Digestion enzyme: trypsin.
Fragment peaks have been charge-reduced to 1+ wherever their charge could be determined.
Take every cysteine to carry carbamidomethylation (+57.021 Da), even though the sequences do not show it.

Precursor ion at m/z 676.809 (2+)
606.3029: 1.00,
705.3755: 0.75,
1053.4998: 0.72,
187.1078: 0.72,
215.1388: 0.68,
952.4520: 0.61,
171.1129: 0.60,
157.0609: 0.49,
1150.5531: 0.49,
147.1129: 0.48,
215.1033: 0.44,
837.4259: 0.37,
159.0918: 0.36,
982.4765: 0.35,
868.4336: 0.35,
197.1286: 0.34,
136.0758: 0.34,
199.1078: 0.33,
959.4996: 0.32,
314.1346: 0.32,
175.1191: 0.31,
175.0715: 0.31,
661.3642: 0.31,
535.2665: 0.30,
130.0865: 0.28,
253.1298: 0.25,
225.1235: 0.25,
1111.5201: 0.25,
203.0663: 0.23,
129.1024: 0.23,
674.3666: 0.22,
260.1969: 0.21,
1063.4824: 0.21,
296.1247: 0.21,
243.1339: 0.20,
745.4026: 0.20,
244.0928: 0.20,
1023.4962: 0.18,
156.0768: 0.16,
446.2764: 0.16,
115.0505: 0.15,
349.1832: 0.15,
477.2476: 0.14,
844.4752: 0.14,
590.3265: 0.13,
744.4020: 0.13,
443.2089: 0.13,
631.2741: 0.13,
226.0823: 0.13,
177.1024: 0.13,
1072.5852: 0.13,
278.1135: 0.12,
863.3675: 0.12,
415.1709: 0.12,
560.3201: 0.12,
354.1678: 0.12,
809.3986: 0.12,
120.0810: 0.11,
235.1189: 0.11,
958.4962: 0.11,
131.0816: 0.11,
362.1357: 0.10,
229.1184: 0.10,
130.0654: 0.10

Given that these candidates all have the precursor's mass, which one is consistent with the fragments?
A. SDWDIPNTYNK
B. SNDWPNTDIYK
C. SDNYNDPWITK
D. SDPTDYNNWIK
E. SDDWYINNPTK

Candidate D.

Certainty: 99%
Assignments: y(1)-H2O (129.1024), y(1)-NH3 (130.0865), immonium Y (136.0758), y(1) (147.1129), immonium W (159.0918), a(2) (175.0715), b(2) (203.0663), y(2) (260.1969), DPT-H2O internal (296.1247), DPT internal (314.1346), NNW internal (415.1709), y(3) (446.2764), y(4) (560.3201), y(5) (674.3666), y(6) (837.4259), y(7) (952.4520), y(8) (1053.4998), y(9) (1150.5531)